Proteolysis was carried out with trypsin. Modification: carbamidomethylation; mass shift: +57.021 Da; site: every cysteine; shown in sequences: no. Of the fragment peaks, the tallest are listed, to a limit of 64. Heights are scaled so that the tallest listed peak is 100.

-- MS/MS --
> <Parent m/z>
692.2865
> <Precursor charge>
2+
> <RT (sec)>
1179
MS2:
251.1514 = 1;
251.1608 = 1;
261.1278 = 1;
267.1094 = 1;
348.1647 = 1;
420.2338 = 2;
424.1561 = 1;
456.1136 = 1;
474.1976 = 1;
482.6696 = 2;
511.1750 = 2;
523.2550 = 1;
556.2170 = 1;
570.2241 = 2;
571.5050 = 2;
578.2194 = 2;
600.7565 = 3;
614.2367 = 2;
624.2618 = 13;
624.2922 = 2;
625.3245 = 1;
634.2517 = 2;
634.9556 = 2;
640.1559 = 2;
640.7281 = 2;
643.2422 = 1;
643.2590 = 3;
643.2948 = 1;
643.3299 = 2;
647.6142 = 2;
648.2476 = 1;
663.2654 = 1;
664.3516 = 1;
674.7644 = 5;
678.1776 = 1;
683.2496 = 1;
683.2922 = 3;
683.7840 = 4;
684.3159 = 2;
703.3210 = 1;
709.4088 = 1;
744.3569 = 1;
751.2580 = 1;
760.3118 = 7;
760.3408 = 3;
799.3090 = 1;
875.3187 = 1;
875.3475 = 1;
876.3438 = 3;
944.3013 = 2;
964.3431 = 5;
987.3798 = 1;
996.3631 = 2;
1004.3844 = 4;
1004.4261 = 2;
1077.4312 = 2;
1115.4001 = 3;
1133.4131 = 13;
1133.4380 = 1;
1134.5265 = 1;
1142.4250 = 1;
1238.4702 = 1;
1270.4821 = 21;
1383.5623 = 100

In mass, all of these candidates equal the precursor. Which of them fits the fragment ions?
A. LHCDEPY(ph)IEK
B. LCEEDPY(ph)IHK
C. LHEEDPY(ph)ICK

C - LHEEDPY(ph)ICK. b and y ions that find a matching peak: 3 for A, 1 for B and 12 for C.

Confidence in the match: 0.99
Annotation: y3 (420.2338), y4 (663.2654), y5 (760.3118), y6 (875.3475), y7 (1004.3844), y8 (1133.4131), y9 (1270.4821), b2 (251.1514), b5 (624.2618), b7 (964.3431), b7^2 (482.6696), b8 (1077.4312), y8-H2O (1115.4001), p-H3PO4^2 (643.2948), p-H2O^2 (683.2922), p-NH3^2 (683.7840), p (1383.5623)